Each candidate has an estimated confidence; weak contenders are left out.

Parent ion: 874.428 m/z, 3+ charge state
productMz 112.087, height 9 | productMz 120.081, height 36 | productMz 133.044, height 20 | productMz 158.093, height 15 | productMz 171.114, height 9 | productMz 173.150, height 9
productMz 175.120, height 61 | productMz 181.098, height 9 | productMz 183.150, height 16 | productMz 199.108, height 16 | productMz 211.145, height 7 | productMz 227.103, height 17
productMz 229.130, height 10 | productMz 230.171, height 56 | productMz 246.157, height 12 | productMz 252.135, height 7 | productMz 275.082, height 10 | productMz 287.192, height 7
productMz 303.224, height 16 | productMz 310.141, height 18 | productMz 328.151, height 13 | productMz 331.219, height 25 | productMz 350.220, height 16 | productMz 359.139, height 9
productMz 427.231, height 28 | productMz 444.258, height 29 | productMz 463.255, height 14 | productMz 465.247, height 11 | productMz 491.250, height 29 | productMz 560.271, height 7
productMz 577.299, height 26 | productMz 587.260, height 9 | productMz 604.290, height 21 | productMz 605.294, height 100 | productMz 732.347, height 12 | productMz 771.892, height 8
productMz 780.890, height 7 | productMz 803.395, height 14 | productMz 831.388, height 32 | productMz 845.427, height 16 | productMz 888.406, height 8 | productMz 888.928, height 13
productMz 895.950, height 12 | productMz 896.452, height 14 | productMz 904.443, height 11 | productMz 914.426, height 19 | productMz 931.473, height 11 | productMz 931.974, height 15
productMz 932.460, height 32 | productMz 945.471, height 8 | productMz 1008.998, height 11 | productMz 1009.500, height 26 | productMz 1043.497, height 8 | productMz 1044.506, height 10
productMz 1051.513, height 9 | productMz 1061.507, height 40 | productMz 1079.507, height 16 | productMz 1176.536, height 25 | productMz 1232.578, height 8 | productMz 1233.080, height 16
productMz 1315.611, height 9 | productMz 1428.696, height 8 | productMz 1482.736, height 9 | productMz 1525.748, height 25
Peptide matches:
1. [TMT6plex]-TC[Carbamidomethyl]NPETFPLRN[Deamidated]ESLQC[Carbamidomethyl]PTAR [very strong]
Elemental formula: C107[13C]4H178N31[15N]O37S2
Theoretical neutral mass: 2620.2577 Da
Bonds covered: 12 of 19
Taxon: Mus musculus
Neutral mass: 2620.262 Da
Fragment assignments: 175.120 (y1+); 246.157 (y2+); 444.258 (y4+); 604.290 (y5+); 732.347 (y6+); 845.427 (y7+); 1061.507 (y9+); 771.892 (y13++); 895.950 (y15++); 1008.998 (y17++); 331.219 (b1+); 491.250 (b2+); 605.294 (b3+); 831.388 (b5+); 1079.507 (b7+); 780.890 (b11++); 888.928 (b13++); 945.471 (b14++); 1009.500 (b15++); 158.093 (y1-NH3+); 229.130 (y2-NH3+); 427.231 (y4-NH3+); 1043.497 (y9-H2O+); 1315.611 (y11-NH3+); 1525.748 (y13-NH3+); 914.426 (b6-H2O+); 303.224 (a1+); 463.255 (a2+); 577.299 (a3+); 803.395 (a5+); 1051.513 (a7+); 171.114 (int. PT-CO); 181.098 (int. PT-H2O); 183.150 (int. PL-CO); 199.108 (int. PT); 211.145 (int. PL); 227.103 (int. PE); 275.082 (int. C[Carbamidomethyl]N); 310.141 (int. PET-H2O); 328.151 (int. PET); 359.139 (int. C[Carbamidomethyl]PT); 112.087 (R-NH3 immonium); 120.081 (F immonium); 133.044 (C(cam) immonium); 230.171 (whole tag); 896.452 (y15++ iso1); 1044.506 (y9-H2O+ iso1)

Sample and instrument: The sample material stems from Mus musculus. Recorded for this sample: strain: C57BL/6J; material: pancreatic islets.